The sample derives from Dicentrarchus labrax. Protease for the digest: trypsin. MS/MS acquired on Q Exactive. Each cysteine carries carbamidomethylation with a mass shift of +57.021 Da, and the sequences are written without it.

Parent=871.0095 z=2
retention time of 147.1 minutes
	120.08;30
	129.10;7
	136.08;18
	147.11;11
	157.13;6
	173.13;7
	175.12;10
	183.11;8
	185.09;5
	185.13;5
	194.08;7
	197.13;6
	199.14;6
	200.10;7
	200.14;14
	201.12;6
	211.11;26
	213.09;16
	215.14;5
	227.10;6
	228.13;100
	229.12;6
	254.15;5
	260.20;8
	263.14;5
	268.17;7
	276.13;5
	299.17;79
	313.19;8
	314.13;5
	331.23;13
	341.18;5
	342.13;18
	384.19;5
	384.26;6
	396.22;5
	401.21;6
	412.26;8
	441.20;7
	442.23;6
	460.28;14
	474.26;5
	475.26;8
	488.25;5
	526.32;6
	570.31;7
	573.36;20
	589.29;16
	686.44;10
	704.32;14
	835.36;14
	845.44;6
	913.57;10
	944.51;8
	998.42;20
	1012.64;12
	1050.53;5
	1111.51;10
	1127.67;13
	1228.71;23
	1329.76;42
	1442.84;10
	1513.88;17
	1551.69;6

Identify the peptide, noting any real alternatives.
VQALTTDVNLILEALK
Certainty: confident, 99%

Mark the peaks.
b2: 228.13
b3: 299.17
y12: 1329.76
b2-NH3: 211.11
y11: 1228.71
y5: 573.36
y14: 1513.88
a2: 200.14
y4: 460.28
y10: 1127.67
y3: 331.23
y9: 1012.64
y1: 147.11
y13: 1442.84
y8: 913.57
y6: 686.44
y2: 260.20
internal QAL: 313.19
b4: 412.26
internal QA: 200.10
y1-H2O: 129.10
a4: 384.26
internal LT-H2O: 197.13
internal AL-CO: 157.13
internal DVNL: 442.23
internal LT: 215.14
internal AL: 185.13

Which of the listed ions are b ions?
b2, b3 and b4.

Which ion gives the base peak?
m/z 228.13 corresponds to b2, i.e. the first 2 residues (VQ), charge 1+.

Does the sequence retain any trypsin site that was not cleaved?
Missed cleavages: none.